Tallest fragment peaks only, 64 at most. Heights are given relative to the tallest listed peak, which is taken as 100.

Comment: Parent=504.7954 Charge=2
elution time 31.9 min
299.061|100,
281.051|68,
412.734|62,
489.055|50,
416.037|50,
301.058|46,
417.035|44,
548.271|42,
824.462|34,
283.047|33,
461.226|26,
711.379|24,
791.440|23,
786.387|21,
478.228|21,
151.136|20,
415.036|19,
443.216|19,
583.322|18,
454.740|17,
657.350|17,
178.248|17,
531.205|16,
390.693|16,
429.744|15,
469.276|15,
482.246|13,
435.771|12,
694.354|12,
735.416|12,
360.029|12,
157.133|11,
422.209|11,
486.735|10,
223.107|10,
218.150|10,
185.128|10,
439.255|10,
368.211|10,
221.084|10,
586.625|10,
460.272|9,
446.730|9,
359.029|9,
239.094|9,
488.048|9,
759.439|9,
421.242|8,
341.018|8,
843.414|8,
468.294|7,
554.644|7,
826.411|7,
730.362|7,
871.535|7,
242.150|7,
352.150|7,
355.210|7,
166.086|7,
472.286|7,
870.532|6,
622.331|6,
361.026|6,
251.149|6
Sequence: ALLQDLHKA
Chance of being right: 0.99
Modified residues: none; Monoisotopic mass: 1007.5764 Da; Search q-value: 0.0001; Order not shown by the fragments: none
Peak labels: 412.734 -> y7(2+), 824.462 -> y7, 711.379 -> y6, 791.440 -> b7, 583.322 -> y5, 469.276 -> y8(2+), 694.354 -> y6-NH3, 157.133 -> a2, 218.150 -> y2, 185.128 -> b2, 460.272 -> b8(2+), 468.294 -> y4, 355.210 -> y3

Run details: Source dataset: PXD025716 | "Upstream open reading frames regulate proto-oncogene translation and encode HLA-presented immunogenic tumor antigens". Material from Homo sapiens was analysed. Conditions of this sample: material: CD34-enriched hematopoietic progenitor cells from mobilized blood; clinical group: benign (no hematological malignancy); extract: HLA class I peptides (W6/32 immunoaffinity); method: nano-LC-MS/MS, Orbitrap Fusion Lumos, CID, positive. Was there a digestion step? No, the peptides were measured without protease treatment. Fragmentation method: CID.